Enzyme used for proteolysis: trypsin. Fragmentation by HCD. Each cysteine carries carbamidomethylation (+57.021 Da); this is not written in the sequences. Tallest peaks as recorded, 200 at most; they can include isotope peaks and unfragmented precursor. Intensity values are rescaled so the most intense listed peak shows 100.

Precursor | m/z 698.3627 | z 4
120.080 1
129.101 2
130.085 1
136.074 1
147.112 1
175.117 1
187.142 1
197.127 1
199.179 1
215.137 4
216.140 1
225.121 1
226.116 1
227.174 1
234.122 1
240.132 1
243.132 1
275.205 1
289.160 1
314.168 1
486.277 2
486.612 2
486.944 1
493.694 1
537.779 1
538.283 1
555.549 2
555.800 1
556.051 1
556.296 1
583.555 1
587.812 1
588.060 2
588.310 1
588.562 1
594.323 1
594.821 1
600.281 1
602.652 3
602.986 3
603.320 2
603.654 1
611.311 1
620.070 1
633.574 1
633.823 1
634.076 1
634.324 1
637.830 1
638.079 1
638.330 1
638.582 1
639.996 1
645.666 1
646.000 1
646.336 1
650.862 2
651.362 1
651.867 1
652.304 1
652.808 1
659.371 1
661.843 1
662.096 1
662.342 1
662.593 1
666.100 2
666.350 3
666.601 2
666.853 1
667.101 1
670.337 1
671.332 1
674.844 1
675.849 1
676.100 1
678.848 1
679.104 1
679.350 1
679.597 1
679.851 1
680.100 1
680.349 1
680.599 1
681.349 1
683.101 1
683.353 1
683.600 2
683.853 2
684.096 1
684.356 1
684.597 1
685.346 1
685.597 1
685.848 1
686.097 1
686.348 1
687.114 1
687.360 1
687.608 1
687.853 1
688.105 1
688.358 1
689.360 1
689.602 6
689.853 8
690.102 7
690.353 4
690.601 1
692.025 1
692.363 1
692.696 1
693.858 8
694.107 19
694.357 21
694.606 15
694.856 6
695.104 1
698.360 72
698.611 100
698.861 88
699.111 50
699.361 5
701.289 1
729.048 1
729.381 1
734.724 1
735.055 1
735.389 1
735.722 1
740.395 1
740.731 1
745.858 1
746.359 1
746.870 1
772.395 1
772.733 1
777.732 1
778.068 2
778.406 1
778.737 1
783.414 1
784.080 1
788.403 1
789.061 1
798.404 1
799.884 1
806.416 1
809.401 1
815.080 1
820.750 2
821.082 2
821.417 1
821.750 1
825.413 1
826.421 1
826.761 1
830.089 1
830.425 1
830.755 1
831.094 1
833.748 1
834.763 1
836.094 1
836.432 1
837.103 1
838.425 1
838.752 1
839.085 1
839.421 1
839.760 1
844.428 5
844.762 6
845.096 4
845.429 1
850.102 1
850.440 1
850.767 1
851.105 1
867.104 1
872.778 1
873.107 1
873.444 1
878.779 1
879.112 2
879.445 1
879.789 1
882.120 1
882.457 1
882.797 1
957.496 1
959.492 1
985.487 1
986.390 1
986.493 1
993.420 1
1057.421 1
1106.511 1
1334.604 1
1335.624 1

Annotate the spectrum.
immonium Y at 136.074; y1 at 175.117; a2 at 215.137; a2 M+1 at 216.140; b2-H2O at 225.121; b2 at 243.132; y3 at 289.160; b3 at 314.168; y12 3+ at 486.277; y12 3+ M+1 at 486.612; y12 3+ M+2 at 486.944; y9 2+ at 537.779; y9 2+ M+1 at 538.283; y10 2+ at 594.323; y10 2+ M+1 at 594.821; y15 3+ at 602.652; y15 3+ M+1 at 602.986; y15 3+ M+2 at 603.320; y15 3+ M+3 at 603.654; y20 4+ at 620.070; y21 4+ at 637.830; y21 4+ M+1 at 638.079; y21 4+ M+2 at 638.330; y21 4+ M+3 at 638.582; y16 3+ at 645.666; y16 3+ M+1 at 646.000; y16 3+ M+2 at 646.336; y11 2+ at 650.862; y11 2+ M+1 at 651.362; y11 2+ M+2 at 651.867; y22 4+ at 666.100; y22 4+ M+1 at 666.350; y22 4+ M+2 at 666.601; y22 4+ M+3 at 666.853; y6-NH3 at 670.337; y6 at 687.360; prec-H2O 4+ at 693.858; prec-NH3 4+ at 694.107; prec-NH3 4+ M+1 at 694.357; prec-NH3 4+ M+2 at 694.606; prec-NH3 4+ M+3 at 694.856; prec 4+ at 698.360; prec 4+ M+1 at 698.611; prec 4+ M+2 at 698.861; prec 4+ M+3 at 699.111; y18 3+ at 740.395; y18 3+ M+1 at 740.731; b12 2+ at 745.858; b12 2+ M+1 at 746.359; y19 3+ at 783.414; y20 3+ at 826.421; y20 3+ M+1 at 826.761; b20 3+ at 834.763; y21 3+ at 850.102; y21 3+ M+1 at 850.440; y21 3+ M+2 at 850.767; y21 3+ M+3 at 851.105; b22 3+ at 872.778; b22 3+ M+1 at 873.107; b22 3+ M+2 at 873.444; a8 at 957.496; b8 at 985.487; b8 M+1 at 986.493; b11 at 1334.604

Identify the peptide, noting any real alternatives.
  ELAEEKREGYERLLKMQNQRGGR (99%)